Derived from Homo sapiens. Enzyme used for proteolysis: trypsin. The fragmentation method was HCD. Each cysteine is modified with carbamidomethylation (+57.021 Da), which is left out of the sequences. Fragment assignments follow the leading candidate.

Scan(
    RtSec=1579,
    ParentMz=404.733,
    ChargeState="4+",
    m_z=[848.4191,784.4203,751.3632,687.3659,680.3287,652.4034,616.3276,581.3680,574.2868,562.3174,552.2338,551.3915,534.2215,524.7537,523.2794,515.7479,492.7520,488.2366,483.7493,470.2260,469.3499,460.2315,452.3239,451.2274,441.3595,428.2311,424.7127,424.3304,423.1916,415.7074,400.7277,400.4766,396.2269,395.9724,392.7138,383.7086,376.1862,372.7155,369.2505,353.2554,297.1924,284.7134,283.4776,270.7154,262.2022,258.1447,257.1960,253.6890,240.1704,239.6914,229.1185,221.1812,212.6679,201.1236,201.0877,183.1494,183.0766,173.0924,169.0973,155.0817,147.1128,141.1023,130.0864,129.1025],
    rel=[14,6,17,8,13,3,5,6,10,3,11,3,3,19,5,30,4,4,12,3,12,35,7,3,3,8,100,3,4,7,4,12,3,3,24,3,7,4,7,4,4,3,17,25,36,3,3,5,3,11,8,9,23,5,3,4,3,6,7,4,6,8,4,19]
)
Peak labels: b2^2 at 129.1025; y1-NH3 at 130.0864; int(AP-CO) at 141.1023; y1 at 147.1128; int(AP) at 169.0973; int(EA-CO) at 173.0924; int(EA-H2O) at 183.0766; int(EA) at 201.0877; int(VE-CO) at 201.1236; int(VE) at 229.1185; b2-NH3 at 240.1704; b2 at 257.1960; y2-H2O at 258.1447; y7^3 at 283.4776; b5^2 at 284.7134; int(PAK) at 297.1924; b3-NH3 at 353.2554; y6^2 at 376.1862; y7-CH4SO^2 at 392.7138; prec-NH3^4 at 400.4766; prec-NH3^4 iso1 at 400.7277; y7-H2O^2 at 415.7074; y3 at 423.1916; y7^2 at 424.7127; y8-CH4SO^2 at 428.2311; y8-H2O^2 at 451.2274; b4-NH3 at 452.3239; y8^2 at 460.2315; b4 at 469.3499; y4-CH4SO at 488.2366; y9-CH4SO^2 at 492.7520; y9-H2O^2 at 515.7479; y9^2 at 524.7537; y4-H2O at 534.2215; b5-NH3 at 551.3915; y4 at 552.2338; y10^2 at 574.2868; y5-CH4SO at 616.3276; y5 at 680.3287; y6-CH4SO at 687.3659; y6 at 751.3632; y7-CH4SO at 784.4203; y7 at 848.4191
Sequence: KKIVVEAPAKEM(ox)EK (0.99)
Modified residues: oxidation on M12 | Formula: C71H126N18O22S | Bond coverage: 10 of 13 | Taxon: Homo sapiens | Stretches of unproven order: I3-V4, M12-E13